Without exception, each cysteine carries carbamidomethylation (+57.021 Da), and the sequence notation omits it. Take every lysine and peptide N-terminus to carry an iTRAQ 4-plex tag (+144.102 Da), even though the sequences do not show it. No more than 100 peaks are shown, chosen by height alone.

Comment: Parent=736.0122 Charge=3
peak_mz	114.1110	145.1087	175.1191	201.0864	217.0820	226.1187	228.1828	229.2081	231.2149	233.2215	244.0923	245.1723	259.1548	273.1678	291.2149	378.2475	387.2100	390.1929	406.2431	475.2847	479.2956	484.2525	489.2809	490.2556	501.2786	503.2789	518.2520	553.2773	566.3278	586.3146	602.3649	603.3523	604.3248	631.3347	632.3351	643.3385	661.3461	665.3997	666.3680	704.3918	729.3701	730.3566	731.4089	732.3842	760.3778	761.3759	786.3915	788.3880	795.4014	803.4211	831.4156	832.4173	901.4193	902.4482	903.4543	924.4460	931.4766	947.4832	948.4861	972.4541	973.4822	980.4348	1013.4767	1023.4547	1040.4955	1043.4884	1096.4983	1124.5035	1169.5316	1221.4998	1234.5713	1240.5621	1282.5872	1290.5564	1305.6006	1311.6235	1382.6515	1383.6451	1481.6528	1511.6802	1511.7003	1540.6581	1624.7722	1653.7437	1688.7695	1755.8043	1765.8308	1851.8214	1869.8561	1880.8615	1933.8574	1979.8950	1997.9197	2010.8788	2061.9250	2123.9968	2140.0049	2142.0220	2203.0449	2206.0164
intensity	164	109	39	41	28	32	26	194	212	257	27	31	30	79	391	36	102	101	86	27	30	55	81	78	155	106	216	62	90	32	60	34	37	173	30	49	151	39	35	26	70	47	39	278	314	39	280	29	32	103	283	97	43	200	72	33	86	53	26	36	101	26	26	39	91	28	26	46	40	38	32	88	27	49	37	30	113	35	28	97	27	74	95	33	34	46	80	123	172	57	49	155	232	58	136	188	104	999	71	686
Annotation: {"291.2149": "y1 +K", "406.2431": "y2 +D", "553.2773": "y3 +M[+15.9949]", "666.3680": "y4 +L", "795.4014": "y5 +E", "924.4460": "y6 +E", "1688.7695": "y14", "1933.8574": "y16 +NM", "273.1678": "b1 +Q", "387.2100": "b2 +N", "518.2520": "b3 +M", "631.3347": "b4 +I", "760.3778": "b5 +E", "831.4156": "b6 +A", "902.4482": "b7 +A", "973.4822": "b8 +A", "1124.5035": "b9 +E[+21.9819]", "1282.5872": "b11 +AS", "1540.6581": "b13 +EE", "1653.7437": "b14 +L", "489.2809": "y3-64", "602.3649": "y4-64", "731.4089": "y5-64", "947.4832": "y7-64", "1311.6235": "y11-64", "1382.6515": "y12-64", "1511.7003": "y13-64", "1624.7722": "y14-64", "901.4193": "y15-18(2+)", "1869.8561": "y16-64", "1851.8214": "b16-64", "245.1723": "a1", "490.2556": "a3", "732.3842": "a5", "803.4211": "a6", "2206.0164": "precursor", "145.1087": "cleaved tag", "114.1110": "reporter", "632.3351": "b4 13C", "761.3759": "b5 13C", "832.4173": "b6 13C", "903.4543": "b7 13C", "948.4861": "y7-64 13C", "1383.6451": "y12-64 13C"}
Candidate: QNMIEAAAEASEELM[+15.9949]DK with a sodium ion in place of a proton (+21.982 Da) (unlocalised)
Probability: 90%
Alternative assignments: none
From protein: Elongation factor G (fusA, Q5F5S3)

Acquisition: Biological source: Neisseria gonorrhoeae. Experimental condition: material: cells; medium: GC agar; time: 20 h growth; extract: whole-cell lysate, tryptic peptides; itraq channels: reference strain ATCC 49226 (114) and three cephalosporin-resistant clinical isolates (115, 116, 117). Proteins were digested with trypsin. Instrument: Q Exactive.